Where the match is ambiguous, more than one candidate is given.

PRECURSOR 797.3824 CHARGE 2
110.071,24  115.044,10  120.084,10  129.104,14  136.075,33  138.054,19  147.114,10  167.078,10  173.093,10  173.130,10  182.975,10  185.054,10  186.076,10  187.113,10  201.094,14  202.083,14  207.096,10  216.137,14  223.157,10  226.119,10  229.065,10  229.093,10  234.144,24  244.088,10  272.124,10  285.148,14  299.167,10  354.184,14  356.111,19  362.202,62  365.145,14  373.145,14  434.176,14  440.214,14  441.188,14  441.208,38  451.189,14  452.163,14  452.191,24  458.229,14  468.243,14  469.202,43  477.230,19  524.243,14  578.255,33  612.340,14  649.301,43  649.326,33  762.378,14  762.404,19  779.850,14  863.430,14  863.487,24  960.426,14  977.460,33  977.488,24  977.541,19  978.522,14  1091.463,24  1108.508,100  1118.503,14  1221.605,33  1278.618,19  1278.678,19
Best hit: SNNGLMNTLATDGASK [firm]
Mods: none; Formula: C63H108N20O26S; Calculated monoisotopic mass: 1592.7464 Da; Precursor error: +2.4 ppm; Backbone bonds with an ion: 11 of 15; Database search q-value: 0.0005; Precursor neutral mass: 1592.750 Da; Residues whose order the peaks leave open: S1-N2, L5-M6, A10-T11, G13-A14
Fragment assignments: y1 = 147.11, b2-NH3 = 185.05, b2 = 202.08, y2-H2O = 216.14, y2 = 234.14, y4 = 362.20, b4 = 373.15, b5-NH3 = 469.20, y5 = 477.23, y7 = 649.33, y8 = 762.40, y9 = 863.43, y10 = 977.49, y12 = 1221.61, y13 = 1278.62

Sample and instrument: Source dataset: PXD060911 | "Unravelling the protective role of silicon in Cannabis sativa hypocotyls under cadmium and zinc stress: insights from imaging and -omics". Sample origin: Cannabis sativa. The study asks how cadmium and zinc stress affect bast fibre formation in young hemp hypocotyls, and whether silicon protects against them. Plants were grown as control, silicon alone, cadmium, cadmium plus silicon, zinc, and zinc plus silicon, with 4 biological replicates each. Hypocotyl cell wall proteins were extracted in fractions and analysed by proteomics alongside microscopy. The digest was prepared with trypsin. MS2 spectra: CID, acquired on TripleTOF 6600.